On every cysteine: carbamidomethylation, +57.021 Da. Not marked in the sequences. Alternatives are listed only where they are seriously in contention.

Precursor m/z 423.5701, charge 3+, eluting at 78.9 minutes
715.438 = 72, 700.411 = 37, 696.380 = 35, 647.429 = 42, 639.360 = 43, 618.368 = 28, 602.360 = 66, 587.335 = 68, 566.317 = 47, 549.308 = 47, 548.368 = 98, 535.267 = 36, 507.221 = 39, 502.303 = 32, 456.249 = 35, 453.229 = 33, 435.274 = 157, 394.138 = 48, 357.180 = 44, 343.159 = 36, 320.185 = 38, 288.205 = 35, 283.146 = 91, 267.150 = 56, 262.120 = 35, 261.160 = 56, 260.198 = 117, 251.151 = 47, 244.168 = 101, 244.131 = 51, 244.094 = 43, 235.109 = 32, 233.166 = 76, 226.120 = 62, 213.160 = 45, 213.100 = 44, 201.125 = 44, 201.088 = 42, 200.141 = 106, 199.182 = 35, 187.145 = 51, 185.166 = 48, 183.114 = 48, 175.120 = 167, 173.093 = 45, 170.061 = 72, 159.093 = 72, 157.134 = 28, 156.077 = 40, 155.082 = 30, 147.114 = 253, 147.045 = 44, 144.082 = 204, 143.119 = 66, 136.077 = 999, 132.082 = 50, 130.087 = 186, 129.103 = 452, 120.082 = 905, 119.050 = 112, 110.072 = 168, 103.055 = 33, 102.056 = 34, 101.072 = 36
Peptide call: YFDKIDQVLK, probability 99%
Modified residues: none; Calculated monoisotopic mass: 1267.6812 Da; Error: +5.7 ppm; Bonds covered: 5 of 9; Protein: DNA-directed RNA polymerase (RPO41, A0A1D8PCA4); Location: 132-141; Neutral mass: 1267.688 Da; Order not fixed by the main ion series: Y1-K4, Q7-V8
Fragment assignments: {"147.114": "y1 +K", "260.198": "y2 +L", "244.168": "y4++ +QV", "602.360": "y5 +D", "715.438": "y6 +I", "129.103": "y1-H2O", "130.087": "y1-NH3", "283.146": "a2", "185.166": "internal VL-CO", "213.160": "internal VL", "244.094": "internal DQ", "244.131": "internal DK", "357.180": "internal IDQ", "456.249": "internal IDQV", "101.072": "Imm-Q", "120.082": "Imm-F", "136.077": "Imm-Y"}

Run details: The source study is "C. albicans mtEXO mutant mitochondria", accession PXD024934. Organism: Candida albicans. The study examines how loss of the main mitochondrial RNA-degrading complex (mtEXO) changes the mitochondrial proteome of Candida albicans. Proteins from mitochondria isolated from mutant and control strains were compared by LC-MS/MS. Conditions of this sample: material: isolated mitochondria; extract: FASP trypsin digest. Enzyme: trypsin. Recorded with HCD fragmentation (instrument: LTQ Orbitrap Elite).